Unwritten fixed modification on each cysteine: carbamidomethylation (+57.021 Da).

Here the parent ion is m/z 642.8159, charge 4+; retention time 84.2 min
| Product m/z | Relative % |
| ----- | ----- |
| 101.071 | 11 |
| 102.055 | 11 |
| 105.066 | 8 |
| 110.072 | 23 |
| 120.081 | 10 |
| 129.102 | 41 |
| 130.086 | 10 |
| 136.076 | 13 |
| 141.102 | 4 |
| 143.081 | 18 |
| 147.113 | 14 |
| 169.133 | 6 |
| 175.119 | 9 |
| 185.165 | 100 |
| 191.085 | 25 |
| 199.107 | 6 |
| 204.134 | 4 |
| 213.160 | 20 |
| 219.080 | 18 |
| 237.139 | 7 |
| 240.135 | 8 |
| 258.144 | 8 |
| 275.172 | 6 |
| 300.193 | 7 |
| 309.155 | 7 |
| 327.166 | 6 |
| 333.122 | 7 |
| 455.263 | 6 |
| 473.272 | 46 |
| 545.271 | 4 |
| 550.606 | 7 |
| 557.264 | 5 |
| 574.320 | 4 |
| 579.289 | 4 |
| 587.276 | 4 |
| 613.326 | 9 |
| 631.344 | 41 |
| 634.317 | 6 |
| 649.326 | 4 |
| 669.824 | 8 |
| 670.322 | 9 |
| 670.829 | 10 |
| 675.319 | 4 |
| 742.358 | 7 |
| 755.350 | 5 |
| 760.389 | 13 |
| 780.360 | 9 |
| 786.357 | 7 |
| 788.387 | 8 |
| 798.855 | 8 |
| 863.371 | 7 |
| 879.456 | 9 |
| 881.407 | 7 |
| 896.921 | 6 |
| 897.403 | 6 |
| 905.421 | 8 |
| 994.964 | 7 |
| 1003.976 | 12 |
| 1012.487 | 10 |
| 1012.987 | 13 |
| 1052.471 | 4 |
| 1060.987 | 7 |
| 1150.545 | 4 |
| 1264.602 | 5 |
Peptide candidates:
* LVSMNPVEKEHTSQNNEGTPTQK (good)
PTMs: none
Mass error: +2.3 ppm
Matched intensity: 68%
Backbone bonds with an ion: 9 of 22
Source protein: Transmembrane and coiled-coil domain-containing protein 5A (TMCO5A, Q8N6Q1)
Residues: 193-215
Protein's organism: Homo sapiens
Precursor neutral mass: 2567.234 Da
Residues whose order the peaks leave open: L1-V2, M4-N5, P6-N16, P20-T21
Peak annotations: 147.11 [y1+]; 275.17 [y2+]; 473.27 [y4+]; 237.14 [y4++]; 574.32 [y5+]; 631.34 [y6+]; 760.39 [y7+]; 1012.49 [y18++]; 675.32 [y18+++]; 213.16 [b2+]; 300.19 [b3+]; 545.27 [b5+]; 129.10 [y1-H2O+]; 130.09 [y1-NH3+]; 258.14 [y2-NH3+]; 455.26 [y4-H2O+]; 613.33 [y6-H2O+]; 905.42 [y16-H2O++]; 1003.98 [y18-NH3++]; 1060.99 [y19-NH3++]; 185.17 [a2+]; 191.09 [internal-SM-CO]; 199.11 [internal-TP]; 219.08 [internal-SM]; 309.16 [internal-PTQ-H2O]; 327.17 [internal-PTQ]; 333.12 [internal-SMN]; 101.07 [Q immonium]; 102.06 [E immonium]; 110.07 [H immonium]; 1012.99 [y18++ isotope]

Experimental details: organism=Homo sapiens. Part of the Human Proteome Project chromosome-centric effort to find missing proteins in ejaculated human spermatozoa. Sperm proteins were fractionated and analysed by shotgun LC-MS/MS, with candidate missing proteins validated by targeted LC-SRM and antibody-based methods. Sample conditions: material: ejaculated spermatozoa. Proteolytic enzyme: trypsin. Fragmentation type: HCD.